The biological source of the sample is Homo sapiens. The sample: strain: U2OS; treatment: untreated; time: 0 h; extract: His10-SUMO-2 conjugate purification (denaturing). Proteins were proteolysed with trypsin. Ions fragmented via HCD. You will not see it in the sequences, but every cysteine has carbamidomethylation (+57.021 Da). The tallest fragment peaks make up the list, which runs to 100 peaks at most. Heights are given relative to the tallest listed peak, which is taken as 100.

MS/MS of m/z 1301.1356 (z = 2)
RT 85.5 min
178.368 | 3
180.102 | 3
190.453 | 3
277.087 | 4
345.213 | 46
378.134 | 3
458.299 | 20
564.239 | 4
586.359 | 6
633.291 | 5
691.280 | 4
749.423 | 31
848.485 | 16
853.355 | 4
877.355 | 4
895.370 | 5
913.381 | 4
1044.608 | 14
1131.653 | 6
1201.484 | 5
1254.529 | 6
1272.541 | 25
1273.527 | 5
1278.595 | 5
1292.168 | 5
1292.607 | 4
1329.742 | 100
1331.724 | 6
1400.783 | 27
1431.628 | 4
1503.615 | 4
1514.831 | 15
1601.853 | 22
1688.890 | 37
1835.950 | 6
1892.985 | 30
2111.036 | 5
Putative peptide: LM[Oxidation]ETSMGFSSNAPTSPVVYQLPTK (confidence 0.80) / LMETSM[Oxidation]GFSSNAPTSPVVYQLPTK (confidence 0.20)
The site of the modification is ambiguous.
Taxon: Homo sapiens
Measured neutral mass: 2600.257 Da
Labelled peaks for the first candidate: 345.21 is y3; 458.30 is y4; 586.36 is y5; 749.42 is y6; 848.49 is y7; 1044.61 is y9; 1131.65 is y10; 1329.74 is y12; 1400.78 is y13; 1514.83 is y14; 1601.85 is y15; 1688.89 is y16; 1835.95 is y17; 1892.99 is y18; 2111.04 is y20; 913.38 is b8; 1201.48 is b11; 1272.54 is b12; 691.28 is b6-H2O; 895.37 is b8-H2O; 1254.53 is b12-H2O; 1292.61 is precursor-NH3++; 277.09 is int M[Oxidation]E; 378.13 is int M[Oxidation]ET